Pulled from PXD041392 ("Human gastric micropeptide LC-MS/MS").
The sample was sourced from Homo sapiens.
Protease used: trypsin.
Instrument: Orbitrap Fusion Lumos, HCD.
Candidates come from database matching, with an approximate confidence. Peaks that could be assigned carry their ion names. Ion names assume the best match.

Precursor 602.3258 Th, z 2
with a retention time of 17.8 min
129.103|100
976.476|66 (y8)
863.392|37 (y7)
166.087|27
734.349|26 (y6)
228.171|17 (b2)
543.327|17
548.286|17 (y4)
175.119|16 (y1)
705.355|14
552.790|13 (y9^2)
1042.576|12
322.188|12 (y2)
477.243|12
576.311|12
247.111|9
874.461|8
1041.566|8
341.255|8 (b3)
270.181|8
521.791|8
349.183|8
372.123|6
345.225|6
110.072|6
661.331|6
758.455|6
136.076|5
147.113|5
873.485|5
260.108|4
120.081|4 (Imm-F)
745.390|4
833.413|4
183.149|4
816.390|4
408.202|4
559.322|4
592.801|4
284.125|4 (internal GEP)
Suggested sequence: VKIEGEPEFR, 99%
PTMs: none
Monoisotopic mass: 1202.6295 Da
Backbone bonds with an ion: 7 of 9
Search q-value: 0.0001
Source protein: Periostin (POSTN, Q15063)
Residues: 703-712
Taxon: Homo sapiens
Neutral mass: 1202.637 Da
Stretches of unproven order: G5-E6, P7-E8
Likely interfering peptide: VM(+15.99)LGETNPADSKPGTIR, 3+, precursor 601.31. Ions: 247.111 b2 | 543.327 y5 | 758.455 y7 | 873.485 y8 | 1041.566 y10